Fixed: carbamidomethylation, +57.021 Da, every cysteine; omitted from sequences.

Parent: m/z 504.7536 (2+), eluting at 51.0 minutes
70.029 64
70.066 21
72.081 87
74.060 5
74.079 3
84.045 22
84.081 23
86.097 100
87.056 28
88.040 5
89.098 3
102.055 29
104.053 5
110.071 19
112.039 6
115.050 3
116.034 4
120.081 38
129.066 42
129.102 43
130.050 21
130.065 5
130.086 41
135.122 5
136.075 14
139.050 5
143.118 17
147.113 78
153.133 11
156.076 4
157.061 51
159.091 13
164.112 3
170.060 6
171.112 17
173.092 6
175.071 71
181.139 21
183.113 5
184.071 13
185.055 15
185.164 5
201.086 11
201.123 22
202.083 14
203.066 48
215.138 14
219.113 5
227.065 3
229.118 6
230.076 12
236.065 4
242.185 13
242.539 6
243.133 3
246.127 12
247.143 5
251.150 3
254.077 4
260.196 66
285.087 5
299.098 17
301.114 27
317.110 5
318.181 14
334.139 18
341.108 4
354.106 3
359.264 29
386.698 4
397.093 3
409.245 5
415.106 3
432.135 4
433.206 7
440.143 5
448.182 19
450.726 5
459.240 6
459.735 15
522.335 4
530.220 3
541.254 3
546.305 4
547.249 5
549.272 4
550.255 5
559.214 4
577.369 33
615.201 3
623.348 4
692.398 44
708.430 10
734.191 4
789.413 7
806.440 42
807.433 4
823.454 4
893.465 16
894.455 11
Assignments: 72.081 immonium V, 84.081 immonium K-NH3, 86.097 immonium L/I, 87.056 immonium N, 88.040 a1, 120.081 immonium F, 129.102 y1-H2O, 130.086 y1-NH3, 147.113 y1, 175.071 a2, 184.071 internal SN-H2O, 185.055 b2-H2O, 202.083 internal SN, 203.066 b2, 219.113 internal AF, 230.076 internal ND, 242.185 y2-H2O, 247.143 internal FV, 260.196 y2, 299.098 b3-H2O, 301.114 internal NDA, 317.110 b3, 318.181 internal AFV, 334.139 internal DAF, 359.264 y3, 415.106 b4-NH3, 432.135 b4, 433.206 internal DAFV, 448.182 internal NDAF, 577.369 y5, 692.398 y6, 789.413 y7-NH3, 806.440 y7, 893.465 y8
Suggested sequence: N(deam)SNDAFVLK (confidence 0.50) / NSN(deam)DAFVLK (confidence 0.45)
Same sequence; the site is what is uncertain.
Protein match: Gelsolin (GSN, P06396)
Measured neutral mass: 1007.493 Da

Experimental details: The biological source of the sample is Homo sapiens. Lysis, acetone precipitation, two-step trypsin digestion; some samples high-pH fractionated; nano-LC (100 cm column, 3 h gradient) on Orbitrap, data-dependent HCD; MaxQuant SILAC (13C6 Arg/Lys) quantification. Sample details: strain: HCA2-hTert; material: primary fibroblasts; genotype: ATG7 knockout; treatment: heavy SILAC labeling (13C6 Arg, 13C6 Lys); time: 6 days of labeling; medium: SILAC MEM with 15% dialyzed FBS; setting: confluent quiescent culture. Ion dissociation was performed by HCD.